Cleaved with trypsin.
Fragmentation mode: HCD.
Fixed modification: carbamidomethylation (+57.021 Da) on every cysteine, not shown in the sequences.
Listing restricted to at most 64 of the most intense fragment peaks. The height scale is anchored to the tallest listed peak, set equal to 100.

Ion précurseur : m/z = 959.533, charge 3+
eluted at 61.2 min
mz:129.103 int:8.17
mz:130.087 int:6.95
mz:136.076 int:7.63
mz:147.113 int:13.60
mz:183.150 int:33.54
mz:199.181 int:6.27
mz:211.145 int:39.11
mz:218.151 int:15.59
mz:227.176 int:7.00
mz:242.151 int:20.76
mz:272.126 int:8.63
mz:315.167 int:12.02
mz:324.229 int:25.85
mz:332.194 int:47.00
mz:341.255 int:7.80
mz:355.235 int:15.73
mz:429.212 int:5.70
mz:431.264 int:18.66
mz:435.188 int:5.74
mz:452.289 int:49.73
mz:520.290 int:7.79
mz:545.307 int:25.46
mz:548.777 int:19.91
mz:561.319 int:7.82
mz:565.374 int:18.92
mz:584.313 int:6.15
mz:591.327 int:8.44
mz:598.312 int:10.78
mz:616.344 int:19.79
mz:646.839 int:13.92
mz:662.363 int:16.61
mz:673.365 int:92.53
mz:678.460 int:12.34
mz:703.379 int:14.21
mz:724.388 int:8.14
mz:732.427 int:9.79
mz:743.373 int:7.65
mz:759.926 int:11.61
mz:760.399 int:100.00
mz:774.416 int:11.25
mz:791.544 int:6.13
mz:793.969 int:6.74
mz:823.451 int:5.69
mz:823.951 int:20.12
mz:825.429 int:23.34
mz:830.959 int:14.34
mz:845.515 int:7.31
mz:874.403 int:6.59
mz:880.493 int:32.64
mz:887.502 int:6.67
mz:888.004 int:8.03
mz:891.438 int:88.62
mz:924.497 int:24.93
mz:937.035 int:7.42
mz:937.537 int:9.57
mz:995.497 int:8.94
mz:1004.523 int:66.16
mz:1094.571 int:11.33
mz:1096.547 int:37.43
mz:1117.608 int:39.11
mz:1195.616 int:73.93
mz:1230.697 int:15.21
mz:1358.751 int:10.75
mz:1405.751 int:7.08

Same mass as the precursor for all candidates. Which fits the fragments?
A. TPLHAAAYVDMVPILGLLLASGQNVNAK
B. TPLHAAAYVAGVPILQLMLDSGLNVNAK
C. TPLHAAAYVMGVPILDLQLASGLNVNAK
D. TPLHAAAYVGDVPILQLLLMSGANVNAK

The answer is D, TPLHAAAYVGDVPILQLLLMSGANVNAK. b and y ions matched: 11 for A, 10 for B, 10 for C and 29 for D.

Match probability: 0.99
Ion assignments: 129.10 is y1-H2O | 130.09 is y1-NH3 | 136.08 is immonium Y | 147.11 is y1 | 183.15 is int. PL-CO | 199.18 is int. IL-CO | 211.15 is int. PL | 218.15 is y2 | 227.18 is int. IL | 242.15 is int. LQ | 272.13 is int. VGD | 315.17 is y3-NH3 | 324.23 is int. PIL | 332.19 is y3 | 355.24 is int. ILQ | 431.26 is y4 | 435.19 is int. YVGD | 452.29 is int. PILQ | 520.29 is b5 | 545.31 is y5 | 548.78 is b11++ | 561.32 is int. PLHAAA | 565.37 is int. PILQL | 591.33 is b6 | 598.31 is b12++ | 616.34 is y6 | 646.84 is b13++ | 662.36 is b7 | 673.37 is y7 | 678.46 is int. PILQLL | 703.38 is b14++ | 743.37 is y8-NH3 | 759.93 is b15++ | 760.40 is y8 | 823.95 is b16++ | 825.43 is b8 | 880.49 is b17++ | 891.44 is y9 | 924.50 is b9 | 937.04 is b18++ | 937.54 is b18++ isotope | 1004.52 is y10 | 1096.55 is b11 | 1117.61 is y11 | 1195.62 is b12 | 1230.70 is y12 | 1358.75 is y13 | 1405.75 is b14